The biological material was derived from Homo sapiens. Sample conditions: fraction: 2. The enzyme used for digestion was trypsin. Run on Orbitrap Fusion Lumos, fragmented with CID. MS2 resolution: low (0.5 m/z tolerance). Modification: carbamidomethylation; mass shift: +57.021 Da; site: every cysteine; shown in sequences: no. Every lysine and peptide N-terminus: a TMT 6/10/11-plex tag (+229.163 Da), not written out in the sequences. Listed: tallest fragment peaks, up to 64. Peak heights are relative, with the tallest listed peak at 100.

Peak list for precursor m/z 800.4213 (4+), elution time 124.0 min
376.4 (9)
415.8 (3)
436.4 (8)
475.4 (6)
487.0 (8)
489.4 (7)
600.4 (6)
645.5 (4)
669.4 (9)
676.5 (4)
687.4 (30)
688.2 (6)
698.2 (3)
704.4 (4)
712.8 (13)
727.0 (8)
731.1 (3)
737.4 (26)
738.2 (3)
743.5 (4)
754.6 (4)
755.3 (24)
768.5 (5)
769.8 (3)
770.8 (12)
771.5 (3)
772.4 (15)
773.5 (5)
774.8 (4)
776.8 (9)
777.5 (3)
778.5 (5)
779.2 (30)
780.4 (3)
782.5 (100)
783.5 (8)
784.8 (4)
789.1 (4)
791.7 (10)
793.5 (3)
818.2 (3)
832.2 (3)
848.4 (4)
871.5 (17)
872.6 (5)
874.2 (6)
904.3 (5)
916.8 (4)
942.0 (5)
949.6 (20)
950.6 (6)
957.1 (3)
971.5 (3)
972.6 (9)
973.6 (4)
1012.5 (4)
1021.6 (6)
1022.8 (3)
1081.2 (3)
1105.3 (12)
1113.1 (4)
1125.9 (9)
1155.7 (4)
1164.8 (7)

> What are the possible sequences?
EFAVTATPDQYSLCEVSVTPEGVIK
Match probability: 0.99

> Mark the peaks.
| m/z | ion |
|---|---|
| 376.4 | y1 |
| 489.4 | y2 |
| 645.5 | y4 |
| 676.5 | b4 |
| 727.0 | b11(2+) |
| 770.8 | b12(2+) |
| 777.5 | b5 |
| 848.4 | b6 |
| 871.5 | y6 |
| 872.6 | y6 M+1 |
| 874.2 | y14(2+) |
| 949.6 | b7 |
| 950.6 | b7 M+1 |
| 971.5 | b15(2+) |
| 972.6 | y7 |
| 973.6 | y7 M+1 |
| 1105.3 | b18-H2O(2+) |
| 1125.9 | y18(2+) |

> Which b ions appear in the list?
b4, b5, b6, b7, b11, b12 and b15.